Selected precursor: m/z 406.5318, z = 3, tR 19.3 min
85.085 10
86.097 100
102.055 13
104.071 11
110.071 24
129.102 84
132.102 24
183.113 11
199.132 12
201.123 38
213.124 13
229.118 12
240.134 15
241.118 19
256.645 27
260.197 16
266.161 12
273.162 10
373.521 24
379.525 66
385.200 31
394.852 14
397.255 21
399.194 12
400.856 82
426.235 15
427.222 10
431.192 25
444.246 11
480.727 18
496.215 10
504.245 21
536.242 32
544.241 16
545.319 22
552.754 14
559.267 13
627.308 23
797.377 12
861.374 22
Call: KEVSM[Oxidation]DDHKL
Chance of being right: 0.99
Alternatives: none in contention
Elemental formula: C50H84N14O19S | Precursor mass error: -1.8 ppm | Matched intensity: 66% | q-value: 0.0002 | Precursor neutral mass: 1216.574 Da
Fragment matches: {"y(1)": 132.10, "y(2)": 260.20, "y(3)": 397.26, "y(3)(2+)": 199.13, "y(4)(2+)": 256.65, "y(5)": 627.31, "y(7)": 861.37, "y(7)(2+)": 431.19, "y(8)(2+)": 480.73, "b(4)": 444.25, "y(7)-64": 797.38, "y(7)-64(2+)": 399.19, "y(9)-18(2+)": 536.24, "b(2)-18": 240.13, "b(2)-17": 241.12, "b(4)-18": 426.24, "b(4)-17": 427.22, "precursor-64(3+)": 385.20, "precursor-17(3+)": 400.86, "internal-EV-28": 201.12, "internal-EV": 229.12, "internal-HK": 266.16, "internal-DDHK": 496.22, "imm(L/I)": 86.10, "imm(E)": 102.06, "imm(H)": 110.07}

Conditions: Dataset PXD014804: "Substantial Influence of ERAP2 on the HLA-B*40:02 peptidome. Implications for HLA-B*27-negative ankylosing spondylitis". Organism: Homo sapiens. Sample conditions: strain: HMy2.C1R transfected with HLA-B*40:02; material: B lymphoblastoid cells; extract: HLA class I-bound peptides (W6/32 immunoaffinity, acid elution). Which protease was used? None; the peptides were measured undigested. Fragmentation: HCD; instrument: Q Exactive.